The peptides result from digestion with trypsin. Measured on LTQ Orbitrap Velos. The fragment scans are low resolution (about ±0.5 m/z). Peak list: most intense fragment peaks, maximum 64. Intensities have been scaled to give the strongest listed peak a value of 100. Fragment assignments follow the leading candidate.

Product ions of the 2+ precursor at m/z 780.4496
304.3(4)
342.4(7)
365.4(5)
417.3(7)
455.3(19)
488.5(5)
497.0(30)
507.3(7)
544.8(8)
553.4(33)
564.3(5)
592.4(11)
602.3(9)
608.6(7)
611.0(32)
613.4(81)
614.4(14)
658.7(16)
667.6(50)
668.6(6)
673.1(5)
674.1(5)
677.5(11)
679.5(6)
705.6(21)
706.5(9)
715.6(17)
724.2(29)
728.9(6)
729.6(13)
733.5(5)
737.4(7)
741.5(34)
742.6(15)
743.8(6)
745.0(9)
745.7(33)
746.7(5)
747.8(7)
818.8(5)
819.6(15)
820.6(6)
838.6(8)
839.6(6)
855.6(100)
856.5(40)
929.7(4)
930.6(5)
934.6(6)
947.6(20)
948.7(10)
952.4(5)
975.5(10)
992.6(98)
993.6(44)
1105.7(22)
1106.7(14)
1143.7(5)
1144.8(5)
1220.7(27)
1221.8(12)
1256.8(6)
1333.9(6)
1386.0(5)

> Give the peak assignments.
304.3 y2, 417.3 y3, 613.4 y5, 741.5 y6, 855.6 y7, 992.6 y8, 497.0 y8 2+, 1105.7 y9, 553.4 y9 2+, 1220.7 y10, 611.0 y10 2+, 1333.9 y11, 667.6 y11 2+, 724.2 y12 2+, 455.3 b4, 705.6 b6, 819.6 b7, 947.6 b8, 1143.7 b10, 1256.8 b11, 838.6 y7-NH3, 975.5 y8-NH3, 929.7 b8-H2O, 930.6 b8-NH3, 677.5 a6, 614.4 y5 isotope, 706.5 b6 isotope, 742.6 y6 isotope, 820.6 b7 isotope, 856.5 y7 isotope, 948.7 b8 isotope, 993.6 y8 isotope, 1106.7 y9 isotope, 1221.8 y10 isotope

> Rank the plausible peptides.
LLIDIHNQPVLER
Confidence: 99%